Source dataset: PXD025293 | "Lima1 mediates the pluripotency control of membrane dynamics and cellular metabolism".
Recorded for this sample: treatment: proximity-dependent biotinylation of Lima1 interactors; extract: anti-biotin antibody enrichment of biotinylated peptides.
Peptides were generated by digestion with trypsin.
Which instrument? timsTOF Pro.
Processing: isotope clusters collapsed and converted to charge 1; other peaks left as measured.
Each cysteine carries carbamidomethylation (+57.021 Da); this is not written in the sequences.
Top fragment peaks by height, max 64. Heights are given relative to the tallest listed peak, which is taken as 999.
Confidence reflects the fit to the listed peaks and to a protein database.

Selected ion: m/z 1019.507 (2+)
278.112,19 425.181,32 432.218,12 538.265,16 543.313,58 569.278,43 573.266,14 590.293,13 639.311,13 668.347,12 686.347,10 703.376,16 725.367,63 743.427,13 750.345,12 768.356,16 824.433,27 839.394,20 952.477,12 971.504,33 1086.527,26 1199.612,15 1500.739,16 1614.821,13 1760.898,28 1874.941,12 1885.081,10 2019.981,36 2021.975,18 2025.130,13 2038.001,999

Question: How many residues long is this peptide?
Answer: It contains 17 residues.

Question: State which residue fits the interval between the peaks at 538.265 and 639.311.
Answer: The interval measures 101.046 and matches threonine (T), residue mass 101.048.

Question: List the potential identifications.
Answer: YNFLTEALDFVGVHQER
P(correct): 99%

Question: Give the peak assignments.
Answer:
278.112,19 [b2] 425.181,32 [b3] 432.218,12 [y3] 538.265,16 [b4] 543.313,58 [unassigned] 569.278,43 [y4] 573.266,14 [unassigned] 590.293,13 [unassigned] 639.311,13 [b5] 668.347,12 [y5] 686.347,10 [unassigned] 703.376,16 [unassigned] 725.367,63 [y6] 743.427,13 [unassigned] 750.345,12 [b6-H2O] 768.356,16 [b6] 824.433,27 [y7] 839.394,20 [b7] 952.477,12 [b8] 971.504,33 [y8] 1086.527,26 [y9] 1199.612,15 [y10] 1500.739,16 [y13] 1614.821,13 [unassigned] 1760.898,28 [y15] 1874.941,12 [y16] 1885.081,10 [unassigned] 2019.981,36 [unassigned] 2021.975,18 [unassigned] 2025.130,13 [unassigned] 2038.001,999 [p]

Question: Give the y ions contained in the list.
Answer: y3, y4, y5, y6, y7, y8, y9, y10, y13, y15 and y16.

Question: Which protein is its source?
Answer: Nucleoporin NUP188 (Nup188, Q6ZQH8), residues 1413 to 1429.

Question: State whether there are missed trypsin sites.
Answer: No missed cleavages.